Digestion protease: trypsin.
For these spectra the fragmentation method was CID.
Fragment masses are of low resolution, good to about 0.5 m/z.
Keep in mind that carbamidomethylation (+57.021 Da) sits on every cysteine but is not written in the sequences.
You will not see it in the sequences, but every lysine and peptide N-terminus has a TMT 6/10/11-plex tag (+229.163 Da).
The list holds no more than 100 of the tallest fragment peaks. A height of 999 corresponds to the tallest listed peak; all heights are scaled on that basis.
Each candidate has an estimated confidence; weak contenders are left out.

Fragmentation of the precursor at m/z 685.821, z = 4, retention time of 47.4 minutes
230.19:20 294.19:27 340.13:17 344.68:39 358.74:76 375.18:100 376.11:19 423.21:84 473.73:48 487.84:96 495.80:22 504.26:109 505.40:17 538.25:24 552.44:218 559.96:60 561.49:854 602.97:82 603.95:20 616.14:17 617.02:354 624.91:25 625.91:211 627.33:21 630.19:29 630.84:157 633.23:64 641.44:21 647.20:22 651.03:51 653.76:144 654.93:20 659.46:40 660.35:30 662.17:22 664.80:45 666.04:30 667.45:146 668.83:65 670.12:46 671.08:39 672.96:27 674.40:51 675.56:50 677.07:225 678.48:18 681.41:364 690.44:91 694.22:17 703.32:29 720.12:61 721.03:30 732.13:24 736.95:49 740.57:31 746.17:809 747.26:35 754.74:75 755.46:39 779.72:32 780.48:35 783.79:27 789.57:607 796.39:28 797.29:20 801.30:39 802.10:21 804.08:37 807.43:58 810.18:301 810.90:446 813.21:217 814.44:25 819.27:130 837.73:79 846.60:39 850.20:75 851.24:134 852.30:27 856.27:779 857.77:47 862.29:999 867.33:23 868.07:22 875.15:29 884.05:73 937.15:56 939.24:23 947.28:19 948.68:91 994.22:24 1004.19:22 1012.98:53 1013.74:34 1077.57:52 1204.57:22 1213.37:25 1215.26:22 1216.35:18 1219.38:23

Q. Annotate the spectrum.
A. 375.18 (y3); 504.26 (y4); 633.23 (y5); 851.24 (y7); 561.49 (y9^2+); 625.91 (y10^2+); 690.44 (y11^2+); 819.27 (y13^2+); 948.68 (y15^2+); 1012.98 (y16^2+); 1077.57 (y17^2+); 423.21 (b3^2+); 487.84 (b4^2+); 617.02 (b6^2+); 810.18 (b9^2+); 630.84 (b11^3+); 789.57 (b15^3+); 813.21 (b16^3+); 856.27 (b17^3+); 552.44 (b5^2+ or y9-H2O^2+); 376.11 (y3 isotope); 505.40 (y4 isotope); 852.30 (y7 isotope)

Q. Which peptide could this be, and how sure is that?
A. KEEEEEEEENRMSEEAER
ID confidence: very strong

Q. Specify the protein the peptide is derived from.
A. Protein FAM177A1 (Fam177a1, Q8BR63), residues 139 to 156; it is shared, with other genes numbering 1.

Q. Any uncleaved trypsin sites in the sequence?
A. Count: 2. Location: after K1 and R11.